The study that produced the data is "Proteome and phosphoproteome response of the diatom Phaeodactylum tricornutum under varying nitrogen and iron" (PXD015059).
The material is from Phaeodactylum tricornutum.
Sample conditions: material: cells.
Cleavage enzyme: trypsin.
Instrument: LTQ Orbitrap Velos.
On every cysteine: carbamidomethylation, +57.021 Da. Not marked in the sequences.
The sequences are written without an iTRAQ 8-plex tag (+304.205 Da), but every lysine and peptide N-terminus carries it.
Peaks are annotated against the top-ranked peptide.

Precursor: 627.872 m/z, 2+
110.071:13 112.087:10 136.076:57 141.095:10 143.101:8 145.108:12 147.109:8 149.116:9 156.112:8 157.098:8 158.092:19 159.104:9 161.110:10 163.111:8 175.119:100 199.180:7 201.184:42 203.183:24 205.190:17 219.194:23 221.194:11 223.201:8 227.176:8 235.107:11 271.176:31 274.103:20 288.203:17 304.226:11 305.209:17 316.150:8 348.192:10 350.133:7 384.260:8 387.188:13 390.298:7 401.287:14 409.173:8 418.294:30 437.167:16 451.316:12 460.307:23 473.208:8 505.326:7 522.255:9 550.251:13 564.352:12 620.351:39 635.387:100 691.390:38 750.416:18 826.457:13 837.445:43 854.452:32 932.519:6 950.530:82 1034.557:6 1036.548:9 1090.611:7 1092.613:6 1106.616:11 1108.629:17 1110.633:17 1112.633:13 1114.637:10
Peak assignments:
| m/z | ion |
|---|---|
| 175.119 | y1 |
| 288.203 | y2 |
| 401.287 | y3 |
| 564.352 | y4 |
| 635.387 | y5 |
| 750.416 | y6 |
| 837.445 | y7 |
| 418.294 | b1 |
| 505.326 | b2 |
| 620.351 | b3 |
| 691.390 | b4 |
| 854.452 | b5 |
| 158.092 | y1-17 |
| 271.176 | y2-17 |
| 384.260 | y3-17 |
| 390.298 | a1 |
| 826.457 | a5 |
| 199.180 | internal-IL-28 |
| 227.176 | internal-IL |
| 235.107 | internal-AY |
| 274.103 | internal-SDA |
| 348.192 | internal-AYI |
| 350.133 | internal-DAY |
| 437.167 | internal-SDAY |
| 112.087 | immonium R-17 |
| 136.076 | immonium Y |
Interpretation: LSDAYILR 99%
PTMs: only the fixed ones | Chemical formula: C50[13C]7H95N14[15N]O16 | Share of listed intensity explained: 56% | Cleavages seen: 7 of 7 | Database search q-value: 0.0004 | Source protein: Large ribosomal subunit protein uL2c (rpl2, A0T0I1) | Taxon: Phaeodactylum tricornutum